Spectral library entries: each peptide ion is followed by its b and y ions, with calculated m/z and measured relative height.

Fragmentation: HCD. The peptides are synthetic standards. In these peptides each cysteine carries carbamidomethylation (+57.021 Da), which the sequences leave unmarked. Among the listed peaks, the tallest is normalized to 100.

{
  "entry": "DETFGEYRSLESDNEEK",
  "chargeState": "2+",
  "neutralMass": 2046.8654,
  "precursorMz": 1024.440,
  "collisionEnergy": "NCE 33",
  "ions": [[147.113, 69, "y1"], [245.077, 77, "b2"], [276.155, 86, "y2"], [346.124, 62, "b3"], [405.198, 19, "y3"], [519.241, 100, "y4"], [550.214, 6, "b5"], [634.268, 19, "y5"], [679.257, 6, "b6"], [685.315, 25, "y11 2+"], [721.300, 69, "y6"], [765.323, 3, "b13 2+"], [778.347, 24, "y13 2+"], [850.342, 29, "y7"], [851.881, 36, "y14 2+"], [886.866, 14, "b15 2+"], [902.405, 74, "y15 2+"], [963.427, 14, "y8"], [966.927, 84, "y16 2+"], [998.421, 24, "b8"], [1050.459, 23, "y9"], [1085.453, 13, "b9"], [1198.537, 35, "b10"], [1206.560, 6, "y10"], [1327.580, 71, "b11"], [1369.623, 21, "y11"], [1414.612, 20, "b12"], [1529.639, 70, "b13"], [1555.687, 22, "y13"], [1643.682, 13, "b14"], [1772.725, 23, "b15"]]
}

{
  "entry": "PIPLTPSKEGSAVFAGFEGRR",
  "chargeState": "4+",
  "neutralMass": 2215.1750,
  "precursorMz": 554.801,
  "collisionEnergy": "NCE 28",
  "ions": [[130.085, 1, "y3 3+"], [175.119, 1, "y1"], [194.624, 1, "y3 2+"], [211.144, 19, "b2"], [470.243, 2, "y8 2+"], [504.264, 1, "y14 3+"], [519.778, 1, "y9 2+"], [533.274, 1, "y15 3+"], [555.296, 80, "y10 2+"], [565.625, 10, "y16 3+"], [599.308, 14, "y17 3+"], [627.323, 2, "y12 2+"], [637.002, 2, "y18 3+"], [639.359, 2, "b13 2+"], [664.353, 4, "y5"], [669.353, 100, "y19 3+"], [691.844, 3, "y13 2+"], [707.048, 2, "y20 3+"], [799.408, 2, "y15 2+"], [847.934, 16, "y16 2+"], [898.458, 4, "y17 2+"], [955.000, 1, "y18 2+"]]
}

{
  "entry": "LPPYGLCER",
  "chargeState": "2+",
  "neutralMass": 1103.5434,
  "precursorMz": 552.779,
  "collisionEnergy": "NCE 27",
  "ions": [[175.119, 2, "y1"], [211.144, 17, "b2"], [304.162, 1, "y2"], [308.197, 1, "b3"], [399.184, 1, "y6 2+"], [447.711, 16, "y7 2+"], [464.192, 1, "y3"], [496.237, 100, "y8 2+"], [577.276, 1, "y4"], [634.298, 4, "y5"], [797.361, 4, "y6"], [894.414, 66, "y7"], [991.467, 2, "y8"]]
}

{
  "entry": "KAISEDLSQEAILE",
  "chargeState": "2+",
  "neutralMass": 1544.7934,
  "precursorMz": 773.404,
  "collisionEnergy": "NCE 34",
  "ions": [[148.060, 36, "y1"], [200.139, 4, "b2"], [261.145, 100, "y2"], [313.223, 14, "b3"], [374.229, 3, "y3"], [379.208, 5, "b7 2+"], [400.255, 3, "b4"], [422.724, 6, "b8 2+"], [445.266, 1, "y4"], [486.753, 12, "b9 2+"], [529.298, 10, "b5"], [551.275, 52, "b10 2+"], [586.793, 11, "b11 2+"], [643.335, 2, "b12 2+"], [644.325, 19, "b6"], [757.409, 32, "b7"], [844.441, 21, "b8"], [972.500, 23, "b9"], [1101.542, 20, "b10"], [1172.579, 62, "b11"], [1285.663, 18, "b12"]]
}